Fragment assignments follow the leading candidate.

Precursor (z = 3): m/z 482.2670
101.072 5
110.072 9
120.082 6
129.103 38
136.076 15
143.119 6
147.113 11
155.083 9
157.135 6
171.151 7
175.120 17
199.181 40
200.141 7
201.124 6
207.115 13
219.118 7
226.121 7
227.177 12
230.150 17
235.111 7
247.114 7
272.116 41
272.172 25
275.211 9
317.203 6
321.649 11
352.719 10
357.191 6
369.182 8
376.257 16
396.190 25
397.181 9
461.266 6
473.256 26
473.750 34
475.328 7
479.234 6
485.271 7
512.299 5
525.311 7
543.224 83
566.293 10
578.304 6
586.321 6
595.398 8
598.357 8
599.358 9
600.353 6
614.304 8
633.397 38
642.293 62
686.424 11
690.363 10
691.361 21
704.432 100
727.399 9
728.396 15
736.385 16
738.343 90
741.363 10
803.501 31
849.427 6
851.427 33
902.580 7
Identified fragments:
101.072 → a1
129.103 → y1-H2O
147.113 → y1
275.211 → y2
317.203 → y6(2+)
352.719 → y7(2+)
376.257 → y3
396.190 → b4
475.328 → y4
525.311 → y10(2+)
543.224 → b5
633.397 → y6
642.293 → b6
686.424 → y7-H2O
704.432 → y7
741.363 → b7
803.501 → y8
902.580 → y9
Peptide call: QAD(-h2o)VM(ox)VVAGTVTKK
Estimated confidence: 85%
Elemental formula: C62H109N17O20S | Mass error: +2.5 ppm | Bonds covered: 9 of 13 | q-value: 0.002 | Protein: NADH-quinone oxidoreductase subunit B (nuoB, A0A6N7IQ60) | Position in protein: 65-78 | Measured neutral mass: 1443.779 Da

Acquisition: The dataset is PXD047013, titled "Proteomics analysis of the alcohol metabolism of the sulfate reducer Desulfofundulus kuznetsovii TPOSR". Sample species: Desulfofundulus sp. TPOSR. The sample: strain: TPOSR (DSM 110707); genome: GCF_011393055.1; material: cells; treatment: lactate (20 mM) as electron donor; time: mid-exponential phase. Cleavage enzyme: trypsin. The instrument was Orbitrap Exploris 480, and the fragmentation method was HCD.